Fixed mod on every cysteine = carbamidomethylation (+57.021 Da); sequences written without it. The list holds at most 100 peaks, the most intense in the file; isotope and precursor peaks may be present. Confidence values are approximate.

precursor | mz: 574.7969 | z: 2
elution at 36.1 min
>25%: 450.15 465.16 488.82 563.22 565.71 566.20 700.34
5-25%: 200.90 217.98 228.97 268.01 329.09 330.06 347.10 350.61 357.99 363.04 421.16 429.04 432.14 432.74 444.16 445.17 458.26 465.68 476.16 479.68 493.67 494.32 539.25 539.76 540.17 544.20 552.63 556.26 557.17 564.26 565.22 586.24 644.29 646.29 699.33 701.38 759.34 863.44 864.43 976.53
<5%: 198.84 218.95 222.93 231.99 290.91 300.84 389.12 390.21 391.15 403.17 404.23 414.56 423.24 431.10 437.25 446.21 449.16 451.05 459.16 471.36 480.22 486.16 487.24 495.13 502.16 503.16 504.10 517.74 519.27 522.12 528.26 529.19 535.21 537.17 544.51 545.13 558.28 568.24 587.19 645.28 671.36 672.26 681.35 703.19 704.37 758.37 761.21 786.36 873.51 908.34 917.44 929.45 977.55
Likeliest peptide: ATLYHLSMGR
Conf.: 99%
Calculated mass: 1147.5808 Da; Mass error: -1.4 ppm; Residues the ladder does not order: G9-R10
Labelled peaks: {"268.01": "b(3)-H2O", "350.61": "y(6)²⁺ or b(6)²⁺", "421.16": "a(4)", "431.10": "b(4)-H2O", "449.16": "b(4)", "450.15": "y(4)", "451.05": "y(4) 13C", "488.82": "y(8)²⁺", "539.25": "y(9)²⁺", "563.22": "y(5)", "564.26": "y(5) 13C", "565.71": "precursor-H2O²⁺", "568.24": "b(5)-H2O", "586.24": "b(5)", "587.19": "b(5) 13C", "681.35": "b(6)-H2O", "699.33": "b(6)", "700.34": "y(6)", "701.38": "y(6) 13C", "786.36": "b(7)", "863.44": "y(7)", "864.43": "y(7) 13C", "917.44": "b(8)", "976.53": "y(8)", "977.55": "y(8) 13C"}

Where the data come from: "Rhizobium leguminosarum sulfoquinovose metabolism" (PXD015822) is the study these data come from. This sample is of Rhizobium cf. leguminosarum origin. The sample: material: whole cell lysate; treatment: sulfoquinovose. Enzymatic digestion was performed using trypsin. The spectra come from LTQ Orbitrap Elite, and fragmentation was by CID. Low-resolution MS/MS; allow 0.5 m/z on fragment masses.